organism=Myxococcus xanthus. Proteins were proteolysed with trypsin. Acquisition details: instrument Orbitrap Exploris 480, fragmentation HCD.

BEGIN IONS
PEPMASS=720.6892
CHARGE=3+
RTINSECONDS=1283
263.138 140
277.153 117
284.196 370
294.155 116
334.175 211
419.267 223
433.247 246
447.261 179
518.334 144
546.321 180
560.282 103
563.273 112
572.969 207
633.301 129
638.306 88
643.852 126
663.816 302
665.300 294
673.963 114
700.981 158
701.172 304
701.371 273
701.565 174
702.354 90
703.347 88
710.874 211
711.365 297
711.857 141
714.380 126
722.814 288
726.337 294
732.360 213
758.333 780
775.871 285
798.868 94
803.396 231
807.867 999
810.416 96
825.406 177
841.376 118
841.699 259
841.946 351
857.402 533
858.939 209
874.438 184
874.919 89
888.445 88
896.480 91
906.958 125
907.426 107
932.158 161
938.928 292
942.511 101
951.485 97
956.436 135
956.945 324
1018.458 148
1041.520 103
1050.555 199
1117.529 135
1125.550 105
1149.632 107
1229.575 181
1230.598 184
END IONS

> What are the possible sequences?
LGLYVVADGM(ox)GGHAAGEVASNR [very high, 99%]

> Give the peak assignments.
284.196 [b_3], 334.175 [int(GLY)], 419.267 [a_4], 433.247 [int(GLYV)], 447.261 [b_4], 518.334 [a_5], 546.321 [b_5], 563.273 [y_12^2+], 633.301 [y_14-CH4SO^2+], 665.300 [y_14^2+], 722.814 [y_15^2+], 726.337 [y_16-CH4SO^2+], 732.360 [y_7], 758.333 [y_16^2+], 798.868 [b_17-H2O^2+], 803.396 [y_8], 807.867 [b_17^2+], 857.402 [b_18^2+], 874.438 [y_9], 938.928 [y_19^2+], 1125.550 [y_12]

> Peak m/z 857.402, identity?
Identity of m/z 857.402: b_18^2+ - the first 18 residues (LGLYVVADGMGGHAAGEV), charge 2+.